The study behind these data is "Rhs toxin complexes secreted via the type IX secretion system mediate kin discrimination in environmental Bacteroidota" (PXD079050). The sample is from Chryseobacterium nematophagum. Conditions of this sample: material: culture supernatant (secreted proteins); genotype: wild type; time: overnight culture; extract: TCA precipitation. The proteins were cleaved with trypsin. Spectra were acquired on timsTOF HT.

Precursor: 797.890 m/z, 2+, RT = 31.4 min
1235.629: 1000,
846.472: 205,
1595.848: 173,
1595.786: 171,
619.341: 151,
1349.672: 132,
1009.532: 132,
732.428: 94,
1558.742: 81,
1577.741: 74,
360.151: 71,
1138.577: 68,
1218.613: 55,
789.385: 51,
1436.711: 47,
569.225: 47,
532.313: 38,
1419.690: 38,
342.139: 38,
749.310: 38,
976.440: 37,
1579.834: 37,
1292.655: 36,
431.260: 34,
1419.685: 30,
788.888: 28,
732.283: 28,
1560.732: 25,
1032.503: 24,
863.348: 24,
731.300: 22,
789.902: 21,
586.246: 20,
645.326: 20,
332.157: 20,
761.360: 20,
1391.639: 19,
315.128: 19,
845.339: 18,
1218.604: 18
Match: ASSNPEYNLSTNIGK, probability 0.99
Mods: none
Monoisotopic mass: 1593.7635 Da
Cleavages seen: 11 of 14
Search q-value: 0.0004
From protein: Uncharacterized protein (D1632_15980, A0A3M7L8X8)
Residues: 47-61
Precursor neutral mass: 1593.765 Da
Cleavage: one end was not made by the enzyme
Assigned peaks: 1235.63: y_11 | 846.47: y_8 | 619.34: y_6 | 1349.67: y_12 | 1009.53: y_9 | 732.43: y_7 | 360.15: b_4 | 1138.58: y_10 | 789.39: parent-NH3 2+ | 1436.71: y_13 | 569.23: b_6-NH3 | 532.31: y_5 | 342.14: b_4-H2O | 749.31: b_7 | 976.44: b_9 | 431.26: y_4 | 1419.69: y_13-NH3 | 788.89: parent-H2O 2+ | 732.28: b_7-NH3 | 863.35: b_8 | 731.30: b_7-H2O | 586.25: b_6 | 332.16: a_4 | 1391.64: b_13 | 845.34: b_8-H2O | 1218.60: y_11-NH3